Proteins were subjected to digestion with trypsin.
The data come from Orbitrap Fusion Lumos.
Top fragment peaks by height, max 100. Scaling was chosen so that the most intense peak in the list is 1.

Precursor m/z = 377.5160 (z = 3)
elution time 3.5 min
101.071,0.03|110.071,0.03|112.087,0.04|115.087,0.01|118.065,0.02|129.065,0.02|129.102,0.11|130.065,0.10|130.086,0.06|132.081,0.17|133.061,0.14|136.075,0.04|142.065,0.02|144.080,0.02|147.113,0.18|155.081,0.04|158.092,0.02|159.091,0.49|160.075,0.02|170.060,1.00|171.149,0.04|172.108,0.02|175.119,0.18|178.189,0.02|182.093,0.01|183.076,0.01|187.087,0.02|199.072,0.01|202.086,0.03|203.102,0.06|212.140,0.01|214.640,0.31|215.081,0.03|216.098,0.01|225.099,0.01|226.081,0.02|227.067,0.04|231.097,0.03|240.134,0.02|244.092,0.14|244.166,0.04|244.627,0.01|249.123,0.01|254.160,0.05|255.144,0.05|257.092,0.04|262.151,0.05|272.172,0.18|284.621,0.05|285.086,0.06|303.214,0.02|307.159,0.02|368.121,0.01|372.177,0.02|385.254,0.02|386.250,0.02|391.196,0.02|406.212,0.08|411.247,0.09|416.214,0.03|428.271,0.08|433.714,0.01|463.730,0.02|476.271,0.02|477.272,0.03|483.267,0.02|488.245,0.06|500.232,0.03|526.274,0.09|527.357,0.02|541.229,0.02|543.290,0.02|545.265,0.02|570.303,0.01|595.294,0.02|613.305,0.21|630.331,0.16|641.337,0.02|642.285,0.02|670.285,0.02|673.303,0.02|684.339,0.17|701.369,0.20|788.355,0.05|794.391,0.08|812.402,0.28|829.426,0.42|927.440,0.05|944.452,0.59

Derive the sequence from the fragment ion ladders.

Precursor m/z = 377.5160, charge = 3+, neutral mass = 1129.526 Da.

Take water plus a proton (19.018) as the start and read the y series from the C-terminus:
y1 175.119: +156.101 = R
y2 272.172: +97.053 = P
y3 428.271: +156.099 = R
y5 630.331: +202.060 = a gap (could be A + M, or D + S, in either order)
y6 701.369: +71.038 = A
y7 829.426: +128.057 = Q
y8 944.452: +115.026 = D
What is left from the last y ion to MH+: 186.08 = W

These singly charged ions give only part of the sequence: WDQA[202.060 Da]RPR.

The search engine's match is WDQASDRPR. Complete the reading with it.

- SD: calculated 202.059, observed 202.060
Whole peptide: calculated 1129.526 Da, measured 1129.526.

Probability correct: 99%
Matched peaks:
- 101.071: immonium Q
- 112.087: immonium R-NH3
- 158.092: y1-NH3
- 159.091: immonium W
- 175.119: y1
- 214.640: y3++
- 216.098: internal DQ-CO
- 244.092: internal DQ
- 254.160: y2-H2O
- 255.144: y2-NH3
- 272.172: y2
- 307.159: y5-NH3++
- 406.212: y7-H2O++
- 411.247: y3-NH3
- 428.271: y3
- 526.274: y4-NH3
- 613.305: y5-NH3
- 630.331: y5
- 684.339: y6-NH3
- 701.369: y6
- 812.402: y7-NH3
- 829.426: y7
- 944.452: y8